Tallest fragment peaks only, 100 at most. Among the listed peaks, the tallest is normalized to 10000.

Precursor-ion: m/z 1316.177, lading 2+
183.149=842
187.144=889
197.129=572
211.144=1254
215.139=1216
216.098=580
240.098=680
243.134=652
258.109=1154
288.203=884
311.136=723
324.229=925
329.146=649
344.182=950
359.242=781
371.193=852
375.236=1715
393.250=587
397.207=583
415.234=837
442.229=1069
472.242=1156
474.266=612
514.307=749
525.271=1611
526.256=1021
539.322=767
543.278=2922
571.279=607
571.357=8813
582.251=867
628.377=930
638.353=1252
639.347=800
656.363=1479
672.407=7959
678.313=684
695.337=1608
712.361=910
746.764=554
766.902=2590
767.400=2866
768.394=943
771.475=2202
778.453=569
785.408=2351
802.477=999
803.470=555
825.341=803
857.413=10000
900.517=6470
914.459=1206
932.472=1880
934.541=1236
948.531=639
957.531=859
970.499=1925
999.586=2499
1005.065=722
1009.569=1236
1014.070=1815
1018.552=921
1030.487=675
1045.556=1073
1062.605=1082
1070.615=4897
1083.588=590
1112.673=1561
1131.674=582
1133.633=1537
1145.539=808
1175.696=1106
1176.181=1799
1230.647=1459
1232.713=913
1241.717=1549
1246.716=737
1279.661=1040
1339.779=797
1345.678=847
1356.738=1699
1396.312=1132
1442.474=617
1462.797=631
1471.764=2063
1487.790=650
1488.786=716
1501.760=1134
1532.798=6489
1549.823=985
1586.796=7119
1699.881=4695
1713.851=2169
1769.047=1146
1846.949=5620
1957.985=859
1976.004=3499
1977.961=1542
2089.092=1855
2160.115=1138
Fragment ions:
* 187.144 = a2
* 197.129 = b2-H2O
* 215.139 = b2
* 240.098 = EQ-H2O internal
* 243.134 = LE internal
* 258.109 = EQ internal
* 288.203 = y2
* 311.136 = EQA-H2O internal
* 329.146 = EQA internal
* 344.182 = b3
* 371.193 = LEQ internal
* 375.236 = y3
* 442.229 = LEQA internal
* 472.242 = b4
* 525.271 = b5-H2O
* 526.256 = b5-NH3
* 543.278 = b5
* 571.357 = y5
* 628.377 = a6
* 638.353 = b6-H2O
* 639.347 = b6-H2O 13C
* 656.363 = b6
* 672.407 = y6
* 767.400 = b7-H2O
* 768.394 = b7-H2O 13C
* 771.475 = y7
* 785.408 = b7
* 900.517 = y8
* 914.459 = b8-H2O
* 932.472 = b8
* 999.586 = y9
* 1045.556 = b9
* 1112.673 = y10
* 1241.717 = y11
* 1356.738 = y12
* 1471.764 = y13
* 1586.796 = y14
* 1699.881 = y15
* 1846.949 = y16
* 1957.985 = y17-H2O
* 1976.004 = y17
* 2089.092 = y18
* 2160.115 = y19
Call: TLEQALEFIDDDELVEVTPVSIR
Posterior probability: 99%
PTMs: none | Molecular formula: C116H187N27O42 | Theoretical neutral mass: 2630.3327 Da | Explained intensity: 55% | Cleavages seen: 19 of 22 | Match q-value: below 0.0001 | Source protein: Large ribosomal subunit assembly factor BipA (typA, A0A6L9JPV0) | Protein positions: 570-592 | Residues whose order the peaks leave open: T1-L2, P19-V20, I22-R23

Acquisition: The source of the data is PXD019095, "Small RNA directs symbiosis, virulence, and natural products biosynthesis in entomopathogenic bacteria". In terms of species, the sample is from Photorhabdus laumondii. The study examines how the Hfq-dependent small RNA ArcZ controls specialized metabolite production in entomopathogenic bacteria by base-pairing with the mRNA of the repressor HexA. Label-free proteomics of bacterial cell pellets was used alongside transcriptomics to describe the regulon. Proteolysis was carried out with trypsin. Analysis was carried out on Q Exactive.